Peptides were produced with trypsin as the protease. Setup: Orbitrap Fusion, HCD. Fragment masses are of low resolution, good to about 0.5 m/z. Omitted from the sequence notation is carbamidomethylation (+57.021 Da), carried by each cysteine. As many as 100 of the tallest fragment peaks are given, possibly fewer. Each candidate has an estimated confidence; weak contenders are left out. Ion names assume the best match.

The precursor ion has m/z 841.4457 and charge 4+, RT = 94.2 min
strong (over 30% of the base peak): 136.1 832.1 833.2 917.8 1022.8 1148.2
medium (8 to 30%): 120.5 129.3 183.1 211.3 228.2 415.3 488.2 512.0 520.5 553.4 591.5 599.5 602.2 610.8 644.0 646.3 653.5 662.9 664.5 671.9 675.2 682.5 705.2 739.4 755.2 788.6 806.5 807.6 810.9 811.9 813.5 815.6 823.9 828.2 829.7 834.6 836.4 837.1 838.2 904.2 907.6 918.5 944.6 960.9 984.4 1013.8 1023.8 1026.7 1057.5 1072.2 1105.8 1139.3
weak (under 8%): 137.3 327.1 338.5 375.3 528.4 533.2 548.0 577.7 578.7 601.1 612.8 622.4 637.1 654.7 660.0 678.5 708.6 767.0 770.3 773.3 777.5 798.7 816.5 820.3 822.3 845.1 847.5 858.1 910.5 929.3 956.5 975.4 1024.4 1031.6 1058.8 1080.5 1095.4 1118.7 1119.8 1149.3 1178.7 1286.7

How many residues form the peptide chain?
Residue count: 30.

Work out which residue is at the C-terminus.
K (lysine).

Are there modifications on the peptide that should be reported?
No, nothing to report.

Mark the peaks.
1026.7 (y8), 705.2 (y12++), 917.8 (y16++), 1022.8 (y18++ +PL), 1072.2 (y19++ +V), 415.3 (b4), 528.4 (b5 +L), 599.5 (b6 +A), 829.7 (b8 +TE), 1057.5 (b10 +LD), 129.3 (y1-H2O), 1013.8 (y18-H2O++), 682.5 (b7-H2O), 136.1 (imm Y)

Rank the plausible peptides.
NGDKLATELDYVPLPDNVVGLIHEEWKGIK [0.99]